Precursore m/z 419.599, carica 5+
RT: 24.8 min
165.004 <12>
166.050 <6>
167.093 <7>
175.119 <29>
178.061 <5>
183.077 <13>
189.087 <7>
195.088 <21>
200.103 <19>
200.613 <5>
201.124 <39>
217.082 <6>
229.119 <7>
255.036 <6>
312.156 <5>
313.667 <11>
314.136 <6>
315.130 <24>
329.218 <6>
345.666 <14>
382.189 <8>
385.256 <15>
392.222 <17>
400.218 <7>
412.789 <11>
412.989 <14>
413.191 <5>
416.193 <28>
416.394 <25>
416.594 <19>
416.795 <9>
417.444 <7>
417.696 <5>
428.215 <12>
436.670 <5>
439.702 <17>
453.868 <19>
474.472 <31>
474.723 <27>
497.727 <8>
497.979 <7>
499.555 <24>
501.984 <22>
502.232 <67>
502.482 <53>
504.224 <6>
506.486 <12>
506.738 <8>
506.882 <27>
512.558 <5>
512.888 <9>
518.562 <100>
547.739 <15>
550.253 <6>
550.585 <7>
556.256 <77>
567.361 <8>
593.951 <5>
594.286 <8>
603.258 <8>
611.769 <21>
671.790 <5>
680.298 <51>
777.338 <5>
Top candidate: AQDIIGHHQSEDRETSDR
Assignment confidence: very high, 99%
Modified residues: none
Chemical formula: C83H132N30O34
Calculated monoisotopic mass: 2092.9522 Da
Backbone bonds with an ion: 12 of 17
Protein: Zinc finger CCCH domain-containing protein 13 (ZC3H13, Q5T200)
Species: Homo sapiens
Order taken from the database: A1-Q2, R13-D17
Annotated peaks:
- 175.119: y1
- 382.189: y6(2+)
- 439.702: y7(2+)
- 504.224: y8(2+)
- 547.739: y9(2+)
- 611.769: y10(2+)
- 680.298: y11(2+)
- 453.868: y11(3+)
- 499.555: y12(3+)
- 777.338: y13(2+)
- 518.562: y13(3+)
- 556.256: y14(3+)
- 593.951: y15(3+)
- 200.103: b2
- 315.130: b3
- 428.215: b4
- 603.258: y10-NH3(2+)
- 671.790: y11-NH3(2+)
- 183.077: b2-NH3
- 400.218: a4
- 416.193: precursor-NH3(5+)
- 167.093: GH-CO internal
- 189.087: TS internal
- 195.088: GH internal
- 201.124: DI-CO internal
- 217.082: SE internal
- 229.119: DI internal
- 416.394: precursor-NH3(5+) isotope
- 416.594: precursor-NH3(5+) 2nd isotope
- 416.795: precursor-NH3(5+) 3rd isotope
- 594.286: y15(3+) isotope

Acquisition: organism=Homo sapiens. Proteins were proteolysed with trypsin. Fragment spectra were generated by HCD and measured on Orbitrap Exploris 480.